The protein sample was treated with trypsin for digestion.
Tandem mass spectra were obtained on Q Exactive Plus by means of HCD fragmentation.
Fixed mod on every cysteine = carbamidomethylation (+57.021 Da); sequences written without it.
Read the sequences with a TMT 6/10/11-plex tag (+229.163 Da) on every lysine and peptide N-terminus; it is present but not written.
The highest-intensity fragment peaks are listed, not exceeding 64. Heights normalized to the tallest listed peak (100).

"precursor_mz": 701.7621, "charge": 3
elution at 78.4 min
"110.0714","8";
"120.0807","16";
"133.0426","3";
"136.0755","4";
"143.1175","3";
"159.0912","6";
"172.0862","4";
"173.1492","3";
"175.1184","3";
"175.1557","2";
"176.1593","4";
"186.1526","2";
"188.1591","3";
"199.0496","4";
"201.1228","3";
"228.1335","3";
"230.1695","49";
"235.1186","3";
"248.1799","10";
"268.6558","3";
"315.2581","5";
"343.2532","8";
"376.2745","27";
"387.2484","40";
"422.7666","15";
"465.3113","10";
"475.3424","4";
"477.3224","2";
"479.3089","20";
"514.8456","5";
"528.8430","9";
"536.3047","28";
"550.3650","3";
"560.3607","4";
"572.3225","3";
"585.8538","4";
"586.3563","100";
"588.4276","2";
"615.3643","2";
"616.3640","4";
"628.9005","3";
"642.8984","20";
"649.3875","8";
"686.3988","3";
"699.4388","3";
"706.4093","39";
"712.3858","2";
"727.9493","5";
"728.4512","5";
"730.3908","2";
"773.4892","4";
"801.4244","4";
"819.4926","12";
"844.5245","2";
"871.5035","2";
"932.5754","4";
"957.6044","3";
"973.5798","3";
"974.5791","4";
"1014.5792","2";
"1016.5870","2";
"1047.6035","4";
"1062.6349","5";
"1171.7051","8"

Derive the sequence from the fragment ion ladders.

With a charge of 3+, the precursor at m/z 701.7621 amounts to 2102.264 Da as a neutral molecule.

y ions: C-terminus first, starting mass water plus a proton (19.018):
y1 376.2745: +357.2567 = K(+229.16)
y2 536.3047: +160.0302 = C(+57.02)
y3 649.3875: +113.0828 = L/I
y4 706.4093: +57.0218 = G
y5 819.4926: +113.0833 = L/I
y6 932.5754: +113.0828 = L/I
y7 1047.6035: +115.0281 = D
Going from the last y ion to the whole peptide (MH+): 1055.67 = a gap (residues unknown)

b series, reading in from the N-terminus, initial value a proton (1.007):
b? 773.4892: +772.4819 = tentatively K(+229.16) + W, after taking off the terminal +229.16, order unknown
b? 844.5245: +71.0353 = A
b? 957.6044: +113.0799 = L/I
b? 1171.7051: +214.1007 = tentatively D + V, order unknown

Given the precursor mass, the b ion at 957.6044 and the y ion at 1047.6035 break bonds that are 99.07 apart: V

Reading, N- to C-terminus: <gap 772.4819>ALVDLLGLCK (unresolved stretches are given as masses). L = Leu or Ile.

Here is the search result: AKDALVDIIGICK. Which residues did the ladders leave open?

(+229.16)-AK(+229.16)D weighs 772.485, for the gap of 772.4819.
Whole peptide: calculated 2102.274 Da, measured 2102.264.

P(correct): 99%
Fragment ions: 376.2745 -> y1+ | 536.3047 -> y2+ | 268.6558 -> y2++ | 649.3875 -> y3+ | 706.4093 -> y4+ | 819.4926 -> y5+ | 932.5754 -> y6+ | 1047.6035 -> y7+ | 773.4892 -> b3+ | 387.2484 -> b3++ | 844.5245 -> b4+ | 422.7666 -> b4++ | 957.6044 -> b5+ | 479.3089 -> b5++ | 528.8430 -> b6++ | 1171.7051 -> b7+ | 586.3563 -> b7++ | 642.8984 -> b8++ | 699.4388 -> b9++ | 727.9493 -> b10++ | 133.0426 -> imm(C(cam)) | 230.1695 -> tag ion | 728.4512 -> b10++ isotope